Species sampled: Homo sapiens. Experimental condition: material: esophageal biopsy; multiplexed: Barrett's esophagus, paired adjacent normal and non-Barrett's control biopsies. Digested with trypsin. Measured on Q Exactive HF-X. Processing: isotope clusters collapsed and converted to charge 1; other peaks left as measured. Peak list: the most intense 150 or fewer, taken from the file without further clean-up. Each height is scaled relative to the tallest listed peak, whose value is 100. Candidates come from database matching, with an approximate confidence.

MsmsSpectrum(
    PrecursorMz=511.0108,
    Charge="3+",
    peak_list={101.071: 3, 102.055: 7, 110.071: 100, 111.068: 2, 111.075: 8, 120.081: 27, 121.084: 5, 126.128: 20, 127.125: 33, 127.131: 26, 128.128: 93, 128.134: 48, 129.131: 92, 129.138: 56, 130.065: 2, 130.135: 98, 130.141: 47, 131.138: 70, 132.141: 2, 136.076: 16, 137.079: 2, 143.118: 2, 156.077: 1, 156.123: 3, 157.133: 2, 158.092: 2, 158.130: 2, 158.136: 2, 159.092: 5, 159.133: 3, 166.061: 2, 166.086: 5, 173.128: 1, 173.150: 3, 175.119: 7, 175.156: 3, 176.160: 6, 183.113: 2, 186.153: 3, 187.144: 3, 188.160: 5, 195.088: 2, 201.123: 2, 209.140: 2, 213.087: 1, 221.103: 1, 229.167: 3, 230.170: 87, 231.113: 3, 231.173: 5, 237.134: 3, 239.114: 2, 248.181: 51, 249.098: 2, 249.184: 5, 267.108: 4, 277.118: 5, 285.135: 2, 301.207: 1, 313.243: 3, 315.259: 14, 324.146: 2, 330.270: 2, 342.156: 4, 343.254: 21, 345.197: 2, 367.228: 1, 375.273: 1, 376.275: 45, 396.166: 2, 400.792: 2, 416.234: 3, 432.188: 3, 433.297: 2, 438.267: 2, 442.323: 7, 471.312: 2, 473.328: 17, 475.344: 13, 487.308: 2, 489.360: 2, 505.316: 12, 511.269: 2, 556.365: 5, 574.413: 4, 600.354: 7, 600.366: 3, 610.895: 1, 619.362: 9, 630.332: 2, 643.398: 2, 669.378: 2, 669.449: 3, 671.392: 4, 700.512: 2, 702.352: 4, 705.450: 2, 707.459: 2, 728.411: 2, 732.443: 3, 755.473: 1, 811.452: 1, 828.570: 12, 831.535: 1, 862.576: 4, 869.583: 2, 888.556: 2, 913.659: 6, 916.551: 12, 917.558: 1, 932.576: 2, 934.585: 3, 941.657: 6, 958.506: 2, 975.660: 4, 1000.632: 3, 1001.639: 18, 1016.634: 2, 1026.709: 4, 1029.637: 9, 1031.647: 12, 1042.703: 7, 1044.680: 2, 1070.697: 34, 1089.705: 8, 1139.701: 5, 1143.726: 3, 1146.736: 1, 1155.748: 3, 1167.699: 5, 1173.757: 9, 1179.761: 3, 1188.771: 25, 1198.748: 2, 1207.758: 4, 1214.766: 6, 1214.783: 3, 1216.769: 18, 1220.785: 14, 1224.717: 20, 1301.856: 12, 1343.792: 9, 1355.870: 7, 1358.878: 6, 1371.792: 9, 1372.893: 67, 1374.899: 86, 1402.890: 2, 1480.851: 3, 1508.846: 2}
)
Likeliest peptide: (+229.16)-IVNLK(+229.16)EK(+229.16) (prob. 99%)
PTMs: a TMT 6/10/11-plex tag on the N-terminus, a TMT 6/10/11-plex tag on K5 and a TMT 6/10/11-plex tag on K7; Formula: C62[13C]12H130N13[15N]3O17; Calculated mass: 1530.0113 Da; Error: -0.5 ppm; Explained intensity: 49%; Protein match: Fibrinogen gamma chain (FGG, P02679); Organism: Homo sapiens; Order not fixed by the main ion series: none
Assignments: 376.275 y1, 505.316 y2, 862.576 y3, 975.660 y4, 1089.705 y5, 1188.771 y6, 343.254 b1, 442.323 b2, 556.365 b3, 669.449 b4, 1026.709 b5, 1155.748 b6, 487.308 y2-H2O, 315.259 a1, 102.055 imm. E, 230.170 cleaved tag, 126.128 tag reporter, 127.125 tag reporter, 127.131 tag reporter, 128.128 tag reporter, 128.134 tag reporter, 129.131 tag reporter, 129.138 tag reporter, 130.135 tag reporter, 130.141 tag reporter, 131.138 tag reporter, 132.141 tag reporter M+1, 231.173 cleaved tag M+1